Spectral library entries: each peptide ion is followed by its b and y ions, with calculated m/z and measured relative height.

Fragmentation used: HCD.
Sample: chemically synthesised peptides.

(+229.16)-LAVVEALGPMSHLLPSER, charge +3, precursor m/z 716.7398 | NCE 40
175.119 54 y1
343.254 48 b1
414.291 45 b2
426.240 6 y7 2+
488.246 69 y4
513.360 85 b3
601.330 50 y5
612.428 70 b4
714.414 55 y6
741.471 100 b5
812.508 79 b6
851.473 28 y7
925.592 19 b7
938.505 32 y8
982.613 42 b8
1069.546 21 y9
1166.599 20 y10
1223.620 25 y11

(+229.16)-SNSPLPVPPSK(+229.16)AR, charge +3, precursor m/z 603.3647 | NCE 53
175.119 17 y1
246.156 3 y2
317.202 21 b1
394.253 3 y5 2+
431.245 48 b2
442.779 6 y6 2+
518.277 100 b3
603.414 2 y3
615.330 7 b4
690.446 2 y4
728.414 21 b5
787.499 6 y5
884.552 9 y6
1080.673 2 y8

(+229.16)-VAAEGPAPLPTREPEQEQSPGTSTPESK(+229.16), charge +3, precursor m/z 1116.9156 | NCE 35
329.239 56 b1
345.205 2 y4 2+
376.276 21 y1
400.276 45 b2
463.308 42 y2
471.313 36 b3
566.806 9 y9 2+
592.350 4 y3
600.355 62 b4
610.322 2 y10 2+
657.377 32 b5
689.403 100 y4
695.406 5 b12 2+
754.430 4 b6
759.927 10 b13 2+
790.451 17 y5
808.454 2 b14 2+
825.467 30 b7
872.975 9 b15 2+
877.483 17 y6
922.520 2 b8
937.004 5 b16 2+
978.531 9 y7
1001.526 12 b17 2+
1035.604 27 b9
1058.521 2 y17 2+
1065.555 13 b18 2+
1109.071 14 b19 2+
1132.605 48 y9
1157.597 7 b20 2+
1186.108 2 b21 2+
1219.637 13 y10
1233.704 1 b11
1236.632 1 b22 2+
1262.640 6 y21 2+
1280.148 2 b23 2+
1330.672 6 b24 2+
1346.685 5 y23 2+
1347.695 24 y11
1375.196 7 y24 2+
1439.717 2 y25 2+
1475.236 2 y26 2+
1476.738 8 y12
1510.754 2 y27 2+
1518.848 2 b13
1604.797 2 y13
1744.943 2 b15
1830.892 3 y15

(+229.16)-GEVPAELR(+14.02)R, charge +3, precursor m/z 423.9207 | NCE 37
175.119 45 y1
229.664 44 y3 2+
287.192 12 b1
294.185 2 y4 2+
345.236 2 y2
378.230 23 y6 2+
416.234 100 b2
427.764 10 y7 2+
458.320 4 y3
492.285 2 y8 2+
515.303 60 b3
587.362 3 y4
612.355 3 b4
658.399 3 y5
683.393 8 b5
755.452 8 y6
812.435 7 b6

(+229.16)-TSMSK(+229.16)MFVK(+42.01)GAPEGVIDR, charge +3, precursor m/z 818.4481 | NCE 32
175.119 100 y1
290.146 11 y2
331.218 19 b1
393.211 8 y7 2+
403.230 9 y3
418.250 7 b2
497.294 16 b5 2+
549.290 8 b3
559.320 45 y5
562.814 46 b6 2+
636.348 70 b7 2+
685.882 52 b8 2+
688.362 10 y6
770.935 60 b9 2+
785.415 58 y7
799.446 58 b10 2+
834.965 94 b11 2+
856.452 16 y8
913.474 53 y9
948.012 15 b13 2+
953.027 7 y15 2+
1018.547 8 y16 2+
1026.057 10 b15 2+
1062.063 12 y17 2+
1083.579 35 y10
1140.113 16 b17 2+
1182.648 11 y11

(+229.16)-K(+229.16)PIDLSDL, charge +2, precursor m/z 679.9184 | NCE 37
132.102 2 y1
247.129 3 y2
334.161 1 y3
456.800 100 b4 2+
513.342 10 b5 2+
556.858 9 b6 2+
587.428 15 b1
614.371 27 b7 2+
772.409 3 y7
912.592 4 b4

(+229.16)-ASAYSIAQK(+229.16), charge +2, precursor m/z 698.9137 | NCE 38
301.207 72 b1
376.276 82 y1
388.239 54 b2
459.276 74 b3
504.334 62 y2
575.371 100 y3
622.340 63 b4
688.456 32 y4
709.372 95 b5
775.488 54 y5
822.456 49 b6
893.493 44 b7
938.551 33 y6
1009.588 16 y7
1021.552 22 b8
1096.620 34 y8

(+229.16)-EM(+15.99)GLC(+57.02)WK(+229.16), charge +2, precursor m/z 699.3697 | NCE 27
359.213 100 b1
376.276 66 y1
506.248 22 b2
520.267 4 y6 2+
562.355 46 y2
563.270 10 b3
676.354 35 b4
722.386 48 y3
835.470 9 y4
836.384 15 b5
892.491 22 y5
1022.464 13 b6
1039.527 19 y6

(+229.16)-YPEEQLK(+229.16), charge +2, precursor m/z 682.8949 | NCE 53
376.276 100 y1
393.234 100 b1
489.360 37 y2
490.286 6 b2
617.418 8 y3
619.329 14 b3
746.461 5 y4
748.371 8 b4
875.504 4 y5
972.556 4 y6